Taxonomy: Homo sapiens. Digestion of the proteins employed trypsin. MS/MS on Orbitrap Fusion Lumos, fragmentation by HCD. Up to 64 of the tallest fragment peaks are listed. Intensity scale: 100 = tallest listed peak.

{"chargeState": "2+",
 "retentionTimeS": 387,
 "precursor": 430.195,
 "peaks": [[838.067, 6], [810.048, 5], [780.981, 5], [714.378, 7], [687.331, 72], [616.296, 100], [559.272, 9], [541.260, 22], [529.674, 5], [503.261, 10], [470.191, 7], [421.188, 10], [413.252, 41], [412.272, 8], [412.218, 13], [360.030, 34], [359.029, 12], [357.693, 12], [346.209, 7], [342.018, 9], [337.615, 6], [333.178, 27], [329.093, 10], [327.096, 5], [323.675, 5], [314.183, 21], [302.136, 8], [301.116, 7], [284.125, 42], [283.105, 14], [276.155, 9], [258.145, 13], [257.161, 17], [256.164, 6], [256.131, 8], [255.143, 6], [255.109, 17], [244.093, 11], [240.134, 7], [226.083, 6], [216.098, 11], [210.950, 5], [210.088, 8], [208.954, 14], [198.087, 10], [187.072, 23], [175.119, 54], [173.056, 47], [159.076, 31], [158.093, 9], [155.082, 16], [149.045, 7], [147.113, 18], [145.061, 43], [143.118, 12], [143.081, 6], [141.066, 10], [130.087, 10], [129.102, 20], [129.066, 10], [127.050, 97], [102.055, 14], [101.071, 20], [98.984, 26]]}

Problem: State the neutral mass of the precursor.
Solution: 858.375 Da, obtained as 2 × (m/z − 1.00728).

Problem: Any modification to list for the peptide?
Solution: Yes, it is modified: deamidation on Q5.

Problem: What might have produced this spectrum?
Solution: {"GDAGQ[Deamidated]PGEK": "very high"}

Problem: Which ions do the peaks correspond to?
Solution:
102.055 → immonium E
129.102 → y1-H2O
130.087 → y1-NH3
145.061 → a2
147.113 → y1
173.056 → b2
216.098 → a3
226.083 → b3-H2O
244.093 → b3
258.145 → y2-H2O
276.155 → y2
283.105 → b4-H2O
284.125 → internal-GQ[Deamidated]P
301.116 → b4
333.178 → y3
412.218 → y4-H2O
421.188 → precursor-H2O++
541.260 → y5-H2O
559.272 → y5
616.296 → y6
687.331 → y7